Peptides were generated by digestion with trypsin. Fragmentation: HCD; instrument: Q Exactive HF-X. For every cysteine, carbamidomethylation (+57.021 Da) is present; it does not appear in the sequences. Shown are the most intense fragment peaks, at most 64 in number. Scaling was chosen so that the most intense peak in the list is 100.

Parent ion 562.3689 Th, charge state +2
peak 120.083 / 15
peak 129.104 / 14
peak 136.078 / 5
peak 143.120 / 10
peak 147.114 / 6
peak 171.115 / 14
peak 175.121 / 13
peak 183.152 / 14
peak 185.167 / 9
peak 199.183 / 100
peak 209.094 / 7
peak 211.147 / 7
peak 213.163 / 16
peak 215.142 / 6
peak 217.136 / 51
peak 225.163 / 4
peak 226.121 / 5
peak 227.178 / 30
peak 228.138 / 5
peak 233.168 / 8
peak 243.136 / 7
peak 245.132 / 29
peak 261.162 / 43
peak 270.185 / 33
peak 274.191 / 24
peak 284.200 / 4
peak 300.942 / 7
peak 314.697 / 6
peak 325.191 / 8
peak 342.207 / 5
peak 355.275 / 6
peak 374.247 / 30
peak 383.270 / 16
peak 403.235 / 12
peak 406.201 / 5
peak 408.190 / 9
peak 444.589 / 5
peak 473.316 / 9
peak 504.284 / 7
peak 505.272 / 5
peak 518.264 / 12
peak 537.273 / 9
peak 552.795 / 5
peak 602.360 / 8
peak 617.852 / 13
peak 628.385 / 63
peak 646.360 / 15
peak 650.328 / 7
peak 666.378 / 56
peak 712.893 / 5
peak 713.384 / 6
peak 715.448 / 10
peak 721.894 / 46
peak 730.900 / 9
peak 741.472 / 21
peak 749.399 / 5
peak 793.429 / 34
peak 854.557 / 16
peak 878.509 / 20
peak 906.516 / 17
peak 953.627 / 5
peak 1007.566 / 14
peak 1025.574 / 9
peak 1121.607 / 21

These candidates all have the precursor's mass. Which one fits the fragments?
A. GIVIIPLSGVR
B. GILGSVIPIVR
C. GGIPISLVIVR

A fits best.

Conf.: 0.99
Identified fragments: y1 +R (175.121) | y2 +V (274.191) | y6 (628.385) | y6 2+ (314.697) | y7 +I (741.472) | y8 +I (854.557) | y9 +V (953.627) | b2 +GI (171.115) | b3 +V (270.185) | b4 +I (383.270) | a2 (143.120) | a4 (355.275)
Likely co-fragmented peptide: LIEPLNTLFKDEVR, 3+, precursor 562.99. Ions: b2 (227.178) | y3 (403.235) | y4 (518.264) | y5 (646.360) | y6 (793.429) | y7 (906.516) | y8 (1007.566) | y9 (1121.607)